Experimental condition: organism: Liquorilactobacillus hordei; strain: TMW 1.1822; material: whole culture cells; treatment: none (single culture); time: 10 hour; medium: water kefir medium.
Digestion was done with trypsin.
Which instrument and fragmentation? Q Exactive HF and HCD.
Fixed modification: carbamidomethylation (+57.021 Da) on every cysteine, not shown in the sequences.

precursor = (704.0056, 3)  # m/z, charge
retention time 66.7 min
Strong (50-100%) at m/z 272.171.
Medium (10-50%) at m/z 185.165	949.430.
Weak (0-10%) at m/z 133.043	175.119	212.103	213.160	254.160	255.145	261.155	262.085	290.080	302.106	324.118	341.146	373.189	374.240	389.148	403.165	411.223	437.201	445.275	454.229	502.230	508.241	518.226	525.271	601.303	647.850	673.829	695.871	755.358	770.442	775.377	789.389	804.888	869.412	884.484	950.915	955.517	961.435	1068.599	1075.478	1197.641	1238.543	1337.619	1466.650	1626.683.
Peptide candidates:
#1 VICEVYNADRTPFTGDPR, almost certain
PTMs: only the fixed ones
Formula: C91H140N26O30S
Calculated mass: 2108.9949 Da
Explained intensity: 64%
Bonds covered: 8 of 17
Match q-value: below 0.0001
Protein match: Glutamine synthetase (BSQ49_07685, A0A3Q8CEV0)
Stretches of unproven order: V1-I2, N7-T11, P12-D16
Fragment annotation: 272.171 (y2); 185.165 (a2); 213.160 (b2); 290.080 (int(CE)); 133.043 (imm(C(cam))); 389.148 (int(CEV)); 373.189 (b3); 755.358 (y13++); 869.412 (y15++); 175.119 (y1); 502.230 (b4); 804.888 (y14++); 255.145 (y2-NH3); 518.226 (int(PFTGD)); 601.303 (b5); 673.829 (y12++); 262.085 (int(CE-CO)); 403.165 (int(ICE)); 254.160 (y2-H2O); 789.389 (y7)